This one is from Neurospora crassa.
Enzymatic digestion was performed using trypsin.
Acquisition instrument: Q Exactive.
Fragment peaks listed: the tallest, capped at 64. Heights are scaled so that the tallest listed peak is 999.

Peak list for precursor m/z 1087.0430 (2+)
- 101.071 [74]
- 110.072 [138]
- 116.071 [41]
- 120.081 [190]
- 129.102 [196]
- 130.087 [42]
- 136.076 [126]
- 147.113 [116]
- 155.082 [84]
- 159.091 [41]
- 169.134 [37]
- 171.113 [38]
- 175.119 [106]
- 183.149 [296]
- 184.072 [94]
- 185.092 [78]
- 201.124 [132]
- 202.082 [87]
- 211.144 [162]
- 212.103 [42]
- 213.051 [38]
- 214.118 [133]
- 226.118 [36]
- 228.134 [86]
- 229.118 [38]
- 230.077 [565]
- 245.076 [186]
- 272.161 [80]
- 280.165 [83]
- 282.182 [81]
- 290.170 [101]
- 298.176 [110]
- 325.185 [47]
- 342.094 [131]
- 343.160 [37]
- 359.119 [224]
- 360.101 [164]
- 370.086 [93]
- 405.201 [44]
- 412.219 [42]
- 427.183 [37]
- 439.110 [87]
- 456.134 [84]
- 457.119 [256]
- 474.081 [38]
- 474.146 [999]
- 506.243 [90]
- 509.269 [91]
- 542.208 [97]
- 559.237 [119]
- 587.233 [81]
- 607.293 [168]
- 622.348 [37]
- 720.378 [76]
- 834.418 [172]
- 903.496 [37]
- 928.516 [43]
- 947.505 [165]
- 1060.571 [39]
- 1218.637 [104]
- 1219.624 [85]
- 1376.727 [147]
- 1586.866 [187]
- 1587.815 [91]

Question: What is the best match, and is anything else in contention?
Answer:
- NDEDIPISAGTILNITTDE[+14.0157]K (0.90)

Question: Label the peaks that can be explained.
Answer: 147.113 -> y1; 290.170 -> y2; 405.201 -> y3; 506.243 -> y4; 607.293 -> y5; 720.378 -> y6; 834.418 -> y7; 947.505 -> y8; 1376.727 -> y13; 1586.866 -> y15; 230.077 -> b2; 359.119 -> b3; 474.146 -> b4; 587.233 -> b5; 129.102 -> y1-H2O; 130.087 -> y1-NH3; 272.161 -> y2-H2O; 213.051 -> b2-NH3; 342.094 -> b3-NH3; 456.134 -> b4-H2O; 457.119 -> b4-NH3; 202.082 -> a2; 559.237 -> a5; 183.149 -> IP-CO internal; 201.124 -> IS internal; 211.144 -> IP internal; 228.134 -> LN internal; 229.118 -> DI internal; 245.076 -> DE internal; 280.165 -> PIS-H2O internal; 298.176 -> PIS internal; 360.101 -> DED internal

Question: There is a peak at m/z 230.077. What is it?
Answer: Peak at m/z 230.077, assigned b2: the first 2 residues (ND), charge 1+.

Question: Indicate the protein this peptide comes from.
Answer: Pyruvate kinase (ace-8, Q7RVA8), residues 110 to 129.

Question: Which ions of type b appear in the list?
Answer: b2, b3, b4 and b5.